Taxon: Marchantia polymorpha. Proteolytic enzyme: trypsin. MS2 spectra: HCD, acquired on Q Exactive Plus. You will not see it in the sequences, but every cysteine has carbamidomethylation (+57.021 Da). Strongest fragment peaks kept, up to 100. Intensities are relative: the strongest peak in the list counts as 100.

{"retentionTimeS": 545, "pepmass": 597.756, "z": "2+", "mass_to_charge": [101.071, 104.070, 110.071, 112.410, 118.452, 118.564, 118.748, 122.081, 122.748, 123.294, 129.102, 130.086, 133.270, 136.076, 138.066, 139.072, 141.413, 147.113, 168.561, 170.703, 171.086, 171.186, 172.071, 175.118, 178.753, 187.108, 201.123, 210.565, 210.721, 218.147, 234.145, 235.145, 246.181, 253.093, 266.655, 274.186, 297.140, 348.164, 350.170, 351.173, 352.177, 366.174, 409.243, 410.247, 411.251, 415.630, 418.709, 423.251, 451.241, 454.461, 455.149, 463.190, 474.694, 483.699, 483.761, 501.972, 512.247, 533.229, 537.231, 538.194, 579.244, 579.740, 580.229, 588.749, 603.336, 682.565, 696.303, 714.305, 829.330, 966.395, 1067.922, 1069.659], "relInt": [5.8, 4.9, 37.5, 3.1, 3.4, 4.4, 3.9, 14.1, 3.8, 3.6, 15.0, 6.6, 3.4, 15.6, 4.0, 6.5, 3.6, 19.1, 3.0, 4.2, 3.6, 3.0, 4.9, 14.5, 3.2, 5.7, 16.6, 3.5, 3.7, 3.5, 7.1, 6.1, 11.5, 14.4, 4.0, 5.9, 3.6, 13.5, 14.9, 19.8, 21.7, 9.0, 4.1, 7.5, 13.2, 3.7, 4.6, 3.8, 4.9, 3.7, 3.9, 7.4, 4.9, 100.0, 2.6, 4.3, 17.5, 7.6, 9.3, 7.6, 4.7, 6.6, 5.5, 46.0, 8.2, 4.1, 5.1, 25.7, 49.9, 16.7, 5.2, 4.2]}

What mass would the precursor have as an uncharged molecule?
1193.497 Da = 2 × (m/z − 1.00728).

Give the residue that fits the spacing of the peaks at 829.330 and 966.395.
The step is 137.065; histidine (H) has residue mass 137.059 and matches it.

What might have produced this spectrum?
#1 EVHDSDSSYR - confident, 99%

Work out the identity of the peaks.
175.118,y1
512.247,y4
714.305,y6
829.330,y7
966.395,y8
483.699,y8^2
533.229,y9^2
366.174,b3
696.303,y6-H2O
474.694,y8-H2O^2
348.164,b3-H2O
463.190,b4-H2O
201.123,a2
588.749,precursor-H2O^2
253.093,internal-HD
455.149,internal-HDSD
110.071,imm. H
136.076,imm. Y

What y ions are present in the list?
y1, y4, y6, y7, y8 and y9.